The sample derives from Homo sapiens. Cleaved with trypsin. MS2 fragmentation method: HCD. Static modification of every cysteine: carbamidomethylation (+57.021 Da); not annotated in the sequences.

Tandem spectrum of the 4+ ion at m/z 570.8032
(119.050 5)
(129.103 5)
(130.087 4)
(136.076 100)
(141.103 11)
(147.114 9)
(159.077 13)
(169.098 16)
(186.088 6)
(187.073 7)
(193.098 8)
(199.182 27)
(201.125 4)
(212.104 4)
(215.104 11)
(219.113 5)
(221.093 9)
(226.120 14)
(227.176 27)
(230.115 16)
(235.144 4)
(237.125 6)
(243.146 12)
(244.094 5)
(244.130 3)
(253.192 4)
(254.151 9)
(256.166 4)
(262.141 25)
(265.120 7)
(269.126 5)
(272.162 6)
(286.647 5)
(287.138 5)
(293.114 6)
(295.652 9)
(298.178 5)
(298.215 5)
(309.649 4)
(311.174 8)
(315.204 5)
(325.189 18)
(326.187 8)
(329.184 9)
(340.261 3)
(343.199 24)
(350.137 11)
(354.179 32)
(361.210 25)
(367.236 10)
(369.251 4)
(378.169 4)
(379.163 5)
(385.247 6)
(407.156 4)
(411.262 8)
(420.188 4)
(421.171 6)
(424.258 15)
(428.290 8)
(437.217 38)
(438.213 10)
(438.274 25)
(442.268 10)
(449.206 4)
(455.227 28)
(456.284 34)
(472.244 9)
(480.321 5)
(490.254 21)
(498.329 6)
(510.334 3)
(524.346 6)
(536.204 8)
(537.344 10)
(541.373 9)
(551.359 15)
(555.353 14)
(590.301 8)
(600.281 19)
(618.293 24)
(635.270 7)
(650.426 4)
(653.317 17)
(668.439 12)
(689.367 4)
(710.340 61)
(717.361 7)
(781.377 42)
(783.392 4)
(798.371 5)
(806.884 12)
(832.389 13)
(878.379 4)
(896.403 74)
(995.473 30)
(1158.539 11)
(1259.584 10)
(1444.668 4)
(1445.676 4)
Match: LLLSAAVPAGQTYVDAGYEVDK
Reliability: very high, 99%
Modified residues: none
Molecular formula: C103H162N24O34
Monoisotopic mass: 2279.1685 Da
Precursor error: +6.6 ppm
Explained intensity: 71%
Order not shown by the fragments: S4-A5, A6-V7, P8-A9, G10-Q11
Marked peaks: 129.103: y1-H2O, 130.087: y1-NH3, 136.076: imm Y, 141.103: internal PA-CO, 147.114: y1, 159.077: internal SA, 169.098: internal PA, 186.088: internal GQ, 187.073: internal DA, 193.098: internal GY-CO, 199.182: a2, 201.125: internal LS, 212.104: internal QT-H2O, 215.104: internal VD, 221.093: internal GY, 226.120: internal PAG, 227.176: b2, 230.115: internal QT, 237.125: internal TY-CO, 244.094: internal DAG, 244.130: y2-H2O, 254.151: internal LSA-H2O, 262.141: y2, 265.120: internal TY, 269.126: internal GQT-H2O, 272.162: internal LSA, 287.138: internal GQT, 293.114: internal YE, 325.189: internal VPAG, 329.184: internal SAAV, 340.261: b3, 343.199: y3-H2O, 350.137: internal GYE, 354.179: internal PAGQ, 361.210: y3, 378.169: internal YVD, 385.247: internal LLSA, 407.156: internal DAGY, 421.171: internal AGYE, 449.206: internal YVDA, 455.227: internal PAGQT, 472.244: y4-H2O, 480.321: b5-H2O, 490.254: y4, 498.329: b5, 551.359: b6-H2O, 618.293: internal PAGQTY, 650.426: b7-H2O, 653.317: y5, 668.439: b7, 710.340: y6, 781.377: y7, 798.371: y15-NH3++, 806.884: y15++, 896.403: y8, 995.473: y9, 1158.539: y10, 1259.584: y11, 1444.668: y13, 1445.676: y13 isotope